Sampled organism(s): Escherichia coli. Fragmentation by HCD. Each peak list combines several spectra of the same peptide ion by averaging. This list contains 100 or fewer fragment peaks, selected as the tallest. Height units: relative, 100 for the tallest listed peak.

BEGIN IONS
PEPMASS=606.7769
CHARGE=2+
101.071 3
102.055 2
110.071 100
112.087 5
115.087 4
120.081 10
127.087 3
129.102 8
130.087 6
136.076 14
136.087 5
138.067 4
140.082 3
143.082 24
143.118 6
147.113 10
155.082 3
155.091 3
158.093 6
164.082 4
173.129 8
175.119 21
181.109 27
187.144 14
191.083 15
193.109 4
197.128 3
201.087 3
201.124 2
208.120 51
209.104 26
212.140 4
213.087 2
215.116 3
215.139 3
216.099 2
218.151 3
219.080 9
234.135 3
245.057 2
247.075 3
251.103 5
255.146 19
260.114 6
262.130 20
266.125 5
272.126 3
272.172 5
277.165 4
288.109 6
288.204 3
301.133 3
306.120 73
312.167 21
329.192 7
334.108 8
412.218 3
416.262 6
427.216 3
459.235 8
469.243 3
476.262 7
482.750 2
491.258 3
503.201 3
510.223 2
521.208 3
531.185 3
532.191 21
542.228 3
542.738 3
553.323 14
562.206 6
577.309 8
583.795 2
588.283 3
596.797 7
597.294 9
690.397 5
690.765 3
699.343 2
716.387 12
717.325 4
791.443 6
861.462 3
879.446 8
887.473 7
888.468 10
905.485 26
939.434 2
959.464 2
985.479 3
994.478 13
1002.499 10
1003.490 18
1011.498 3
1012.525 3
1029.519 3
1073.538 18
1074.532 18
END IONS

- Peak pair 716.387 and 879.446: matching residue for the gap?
  Delta = 163.059; match: tyrosine (Y) (residue mass 163.063).

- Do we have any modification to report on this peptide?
  No modification to report.

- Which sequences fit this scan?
  SMDYYHQLR
Reliability: near certain

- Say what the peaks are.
  101.071 = immonium Q | 110.071 = immonium H | 112.087 = immonium R-NH3 | 136.076 = immonium Y | 158.093 = y1-NH3+ | 175.119 = y1+ | 191.083 = a2+ | 219.080 = b2+ | 277.165 = y4++ | 288.204 = y2+ | 334.108 = b3+ | 416.262 = y3+ | 553.323 = y4+ | 716.387 = y5+ | 879.446 = y6+ | 994.478 = y7+